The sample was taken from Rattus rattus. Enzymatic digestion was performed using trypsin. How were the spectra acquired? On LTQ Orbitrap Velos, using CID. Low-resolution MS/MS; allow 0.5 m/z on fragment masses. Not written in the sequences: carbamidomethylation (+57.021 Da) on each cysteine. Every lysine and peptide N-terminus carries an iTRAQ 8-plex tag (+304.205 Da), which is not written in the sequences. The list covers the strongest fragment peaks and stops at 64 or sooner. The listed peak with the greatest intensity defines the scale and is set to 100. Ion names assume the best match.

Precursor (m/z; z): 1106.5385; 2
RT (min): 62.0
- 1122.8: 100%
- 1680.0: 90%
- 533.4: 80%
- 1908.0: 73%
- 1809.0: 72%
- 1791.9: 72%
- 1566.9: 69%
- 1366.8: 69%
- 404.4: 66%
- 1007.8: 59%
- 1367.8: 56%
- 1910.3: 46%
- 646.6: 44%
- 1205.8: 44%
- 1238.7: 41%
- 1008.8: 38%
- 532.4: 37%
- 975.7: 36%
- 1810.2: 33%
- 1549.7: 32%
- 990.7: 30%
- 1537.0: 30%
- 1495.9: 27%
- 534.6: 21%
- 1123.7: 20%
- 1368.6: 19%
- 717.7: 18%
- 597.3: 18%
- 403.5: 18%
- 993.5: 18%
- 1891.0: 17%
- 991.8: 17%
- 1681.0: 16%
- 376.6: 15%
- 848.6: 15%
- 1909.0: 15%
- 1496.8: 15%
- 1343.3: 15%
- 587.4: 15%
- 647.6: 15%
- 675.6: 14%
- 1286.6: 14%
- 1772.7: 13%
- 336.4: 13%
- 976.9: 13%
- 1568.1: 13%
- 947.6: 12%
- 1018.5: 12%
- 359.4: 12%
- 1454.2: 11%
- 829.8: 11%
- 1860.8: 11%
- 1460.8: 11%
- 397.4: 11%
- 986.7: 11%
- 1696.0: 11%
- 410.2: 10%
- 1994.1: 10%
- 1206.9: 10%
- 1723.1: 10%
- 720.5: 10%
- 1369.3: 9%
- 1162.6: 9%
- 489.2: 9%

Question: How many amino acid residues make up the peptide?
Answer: 17 residues.

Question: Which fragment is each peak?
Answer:
ion	m/z
y3 +ALR	359.4
y9	1007.8
y10 +D	1122.8
y12 +ED	1366.8
y13 +E	1495.9
y14 +A	1566.9
y15 +L	1680.0
y16 +E	1809.0
b1 +V	404.4
b2 +E	533.4
b4 +LA	717.7
b6 +EE	975.7
b8 +DD	1205.8
y9-NH3	990.7
a1	376.6
y6 or b3	646.6
b6 M+1	976.9
y9-NH3 M+1	991.8
y9 M+1	1008.8
y10 M+1	1123.7
b8 M+1	1206.9
y12 M+1	1367.8
y13 M+1	1496.8
y14 M+1	1568.1
y15 M+1	1681.0
y16 M+1	1810.2

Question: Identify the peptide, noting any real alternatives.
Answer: VELAEEDDCSNSSLALR - 0.99

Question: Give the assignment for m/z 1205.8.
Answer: The identity of the m/z 1205.8 peak is b8: the first 8 residues (VELAEEDD), charge 1+.